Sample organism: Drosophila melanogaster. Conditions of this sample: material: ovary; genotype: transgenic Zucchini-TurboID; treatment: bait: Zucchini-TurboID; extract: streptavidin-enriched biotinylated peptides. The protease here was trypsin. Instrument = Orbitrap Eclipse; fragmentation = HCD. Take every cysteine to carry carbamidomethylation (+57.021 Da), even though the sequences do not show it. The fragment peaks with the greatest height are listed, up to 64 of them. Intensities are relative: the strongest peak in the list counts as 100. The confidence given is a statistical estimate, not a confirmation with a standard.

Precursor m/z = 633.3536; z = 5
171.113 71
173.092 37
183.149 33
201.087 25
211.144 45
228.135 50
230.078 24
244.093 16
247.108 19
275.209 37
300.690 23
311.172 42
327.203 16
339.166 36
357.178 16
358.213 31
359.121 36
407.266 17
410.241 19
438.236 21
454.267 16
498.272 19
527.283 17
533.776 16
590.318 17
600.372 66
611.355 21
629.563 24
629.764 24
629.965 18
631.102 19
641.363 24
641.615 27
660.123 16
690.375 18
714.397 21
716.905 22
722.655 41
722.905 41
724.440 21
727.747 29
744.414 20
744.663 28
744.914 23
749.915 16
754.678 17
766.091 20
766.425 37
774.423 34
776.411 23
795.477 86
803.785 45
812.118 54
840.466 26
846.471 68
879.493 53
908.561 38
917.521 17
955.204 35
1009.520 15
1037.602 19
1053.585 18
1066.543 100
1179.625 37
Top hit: VAEGGLVQLDYRIKQLSLLGETEKDFLK [very high, 99%]
PTMs: none; Calculated monoisotopic mass: 3161.7336 Da; Backbone bonds with an ion: 13 of 27; Observed mass: 3161.732 Da
What each peak is:
b2	171.113
int. GGL	228.135
int. EGG	244.093
int. GGLV	327.203
b4-H2O	339.166
b4	357.178
y3	407.266
b6	527.283
y9²⁺	533.776
y10²⁺	590.318
y12²⁺	690.375
y18³⁺	727.747
y19³⁺	766.091
y19³⁺ iso1	766.425
y20³⁺	803.785
y21³⁺	846.471
y22³⁺	879.493
y25³⁺	955.204
y8	1009.520
y9	1066.543
y10	1179.625